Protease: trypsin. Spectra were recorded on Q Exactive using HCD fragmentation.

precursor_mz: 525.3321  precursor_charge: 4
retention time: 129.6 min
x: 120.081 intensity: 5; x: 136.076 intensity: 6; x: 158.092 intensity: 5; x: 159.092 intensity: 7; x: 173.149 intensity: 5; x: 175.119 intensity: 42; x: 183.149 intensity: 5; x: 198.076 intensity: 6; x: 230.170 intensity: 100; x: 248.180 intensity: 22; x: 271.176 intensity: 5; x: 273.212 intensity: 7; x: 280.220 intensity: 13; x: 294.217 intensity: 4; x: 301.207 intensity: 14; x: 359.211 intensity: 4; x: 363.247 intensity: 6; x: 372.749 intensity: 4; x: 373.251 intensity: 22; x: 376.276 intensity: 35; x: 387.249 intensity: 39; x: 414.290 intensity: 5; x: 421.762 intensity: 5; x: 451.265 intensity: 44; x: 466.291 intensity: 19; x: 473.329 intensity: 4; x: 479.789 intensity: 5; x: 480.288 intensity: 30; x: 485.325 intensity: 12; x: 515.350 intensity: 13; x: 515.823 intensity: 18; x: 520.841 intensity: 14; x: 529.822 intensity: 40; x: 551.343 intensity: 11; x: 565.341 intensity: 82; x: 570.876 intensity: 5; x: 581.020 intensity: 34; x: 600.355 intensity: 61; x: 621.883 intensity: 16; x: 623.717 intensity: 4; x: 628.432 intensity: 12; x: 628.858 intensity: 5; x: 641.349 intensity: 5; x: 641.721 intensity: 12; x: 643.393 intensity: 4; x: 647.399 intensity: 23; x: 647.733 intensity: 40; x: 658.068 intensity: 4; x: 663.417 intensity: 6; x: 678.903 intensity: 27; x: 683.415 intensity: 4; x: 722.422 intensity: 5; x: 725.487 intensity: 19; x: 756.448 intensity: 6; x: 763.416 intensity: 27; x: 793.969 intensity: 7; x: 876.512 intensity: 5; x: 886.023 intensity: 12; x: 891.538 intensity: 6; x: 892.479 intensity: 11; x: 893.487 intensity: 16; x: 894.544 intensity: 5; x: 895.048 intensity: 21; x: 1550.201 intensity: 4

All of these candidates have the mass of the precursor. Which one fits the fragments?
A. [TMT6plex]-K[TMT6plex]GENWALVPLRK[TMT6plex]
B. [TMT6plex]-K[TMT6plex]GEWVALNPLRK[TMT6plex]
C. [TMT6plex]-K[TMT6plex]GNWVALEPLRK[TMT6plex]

B, that is, [TMT6plex]-K[TMT6plex]GEWVALNPLRK[TMT6plex]. Totals of matched b and y ions: 7 for A, 12 for B and 5 for C.

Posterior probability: 99%
Matched peaks:
230.17	cleaved tag
565.34	b6++
529.82	b5++
387.25	b3++
376.28	y1
480.29	b4++
678.90	b8++
725.49	y4-NH3
621.88	b7++
520.84	y7++
515.35	y2-NH3
628.43	y3-NH3
485.33	y6++
159.09	immonium W
663.42	y9++
756.45	y11++
363.25	y4-NH3++
294.22	b1++